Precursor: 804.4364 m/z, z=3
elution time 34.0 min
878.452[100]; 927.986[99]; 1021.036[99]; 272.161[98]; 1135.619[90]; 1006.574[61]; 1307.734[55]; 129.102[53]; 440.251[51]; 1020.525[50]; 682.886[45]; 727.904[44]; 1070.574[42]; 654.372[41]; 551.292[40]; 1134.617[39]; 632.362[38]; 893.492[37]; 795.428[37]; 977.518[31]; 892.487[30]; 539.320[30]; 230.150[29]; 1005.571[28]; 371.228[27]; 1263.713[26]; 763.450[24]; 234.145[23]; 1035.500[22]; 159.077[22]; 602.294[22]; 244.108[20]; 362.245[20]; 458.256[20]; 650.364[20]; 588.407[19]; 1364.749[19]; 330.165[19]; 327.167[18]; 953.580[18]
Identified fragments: y15^2+ at 878.452; y16^2+ at 927.986; y18^2+ at 1021.036; b3 at 272.161; y11 at 1307.734; y1-18 at 129.102; b5-18 at 440.251; y12^2+ at 727.904; y19^2+ at 1070.574; y11^2+ at 654.372; y17^2+ at 977.518; b6-18 at 539.320; b4 at 371.228; y2 at 234.145; b2 at 159.077; y3 at 362.245; b5 at 458.256; y5 at 588.407; y8 at 953.580
Top hit: SAIVSVVGEDFPQEHLDLLKSK [99%]
PTMs: none
Calculated monoisotopic mass: 2410.2744 Da
Share of listed intensity explained: 56%
Backbone bonds with an ion: 12 of 21
Cleavage: one end was not made by the enzyme

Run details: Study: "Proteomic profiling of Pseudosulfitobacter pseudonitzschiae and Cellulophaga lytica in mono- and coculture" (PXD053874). Organisms in this study: Cellulophaga lytica and Pseudosulfitobacter pseudonitzschiae. Recorded for this sample: material: cells from agar colonies; medium: RMAR agar (1.2% agar). Proteolysis was carried out with trypsin. Mass spectrometer Orbitrap Exploris 480, fragmentation HCD.